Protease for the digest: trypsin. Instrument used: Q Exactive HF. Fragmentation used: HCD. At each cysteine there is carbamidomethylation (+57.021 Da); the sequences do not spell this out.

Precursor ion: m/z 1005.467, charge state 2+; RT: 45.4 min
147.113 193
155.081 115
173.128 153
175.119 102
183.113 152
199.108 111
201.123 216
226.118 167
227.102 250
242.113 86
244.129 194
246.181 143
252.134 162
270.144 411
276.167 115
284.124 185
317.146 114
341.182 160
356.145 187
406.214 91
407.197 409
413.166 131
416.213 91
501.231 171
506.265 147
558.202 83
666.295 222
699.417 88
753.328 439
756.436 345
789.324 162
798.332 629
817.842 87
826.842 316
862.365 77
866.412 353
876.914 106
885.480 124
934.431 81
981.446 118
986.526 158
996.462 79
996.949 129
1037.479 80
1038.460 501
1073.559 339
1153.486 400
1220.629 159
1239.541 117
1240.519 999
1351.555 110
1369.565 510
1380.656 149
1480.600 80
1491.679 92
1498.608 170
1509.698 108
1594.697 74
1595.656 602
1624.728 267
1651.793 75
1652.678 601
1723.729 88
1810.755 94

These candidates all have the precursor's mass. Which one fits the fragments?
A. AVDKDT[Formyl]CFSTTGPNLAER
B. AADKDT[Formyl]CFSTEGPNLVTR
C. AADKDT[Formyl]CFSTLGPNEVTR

Selected: B, AADKDT[Formyl]CFSTEGPNLVTR. b and y ions matched to peaks: 2 for A, 14 for B and 12 for C.

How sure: probable
Annotated peaks: y1 (175.119) | y2 (276.167) | b5 (501.231) | y6 (699.417) | y7 (756.436) | y15(2+) (876.914) | y8 (885.480) | y16(2+) (934.431) | y9 (986.526) | precursor-H2O(2+) (996.462) | precursor-NH3(2+) (996.949) | y10 (1073.559) | y11 (1220.629) | y12 (1380.656) | y13-H2O (1491.679) | y13 (1509.698) | y14 (1624.728)